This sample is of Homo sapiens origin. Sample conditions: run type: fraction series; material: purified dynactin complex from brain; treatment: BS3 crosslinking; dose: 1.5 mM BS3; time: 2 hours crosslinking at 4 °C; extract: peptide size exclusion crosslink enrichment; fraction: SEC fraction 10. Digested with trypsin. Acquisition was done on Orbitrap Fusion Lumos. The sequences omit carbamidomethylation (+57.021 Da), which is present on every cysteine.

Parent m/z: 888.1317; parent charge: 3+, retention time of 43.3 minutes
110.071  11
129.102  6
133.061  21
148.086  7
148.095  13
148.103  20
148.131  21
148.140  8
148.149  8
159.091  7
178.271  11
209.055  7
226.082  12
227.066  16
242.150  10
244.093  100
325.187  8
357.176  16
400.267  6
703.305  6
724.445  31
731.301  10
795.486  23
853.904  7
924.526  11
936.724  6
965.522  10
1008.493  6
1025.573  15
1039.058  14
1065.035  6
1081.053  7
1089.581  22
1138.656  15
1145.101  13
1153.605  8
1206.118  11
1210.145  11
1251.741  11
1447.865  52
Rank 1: DQLQTFSEEHPVLLTEAPLNPRK
ID confidence: 99%
Modifications: none; Monoisotopic mass: 2661.3762 Da; Bond coverage: 13 of 22; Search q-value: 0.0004; Protein's organism: Homo sapiens; Observed mass: 2661.373 Da; Residues the ladder does not order: D1-Q2, S7-H10, P11-V12, P18-N20, P21-K23
Ion assignments:
Imm-H 110.07
y(1)-H2O+ 129.10
b(2)-H2O+ 226.08
b(2)-NH3+ 227.07
QL internal 242.15
b(2)+ 244.09
PLN internal 325.19
b(3)+ 357.18
y(3)+ 400.27
y(6)+ 724.45
y(7)+ 795.49
y(8)+ 924.53
y(17)++ 965.52
y(9)+ 1025.57
y(18)++ 1039.06
y(19)++ 1089.58
y(10)+ 1138.66
y(20)-NH3++ 1145.10
y(20)++ 1153.61
y(21)++ 1210.15
y(11)+ 1251.74
y(13)+ 1447.87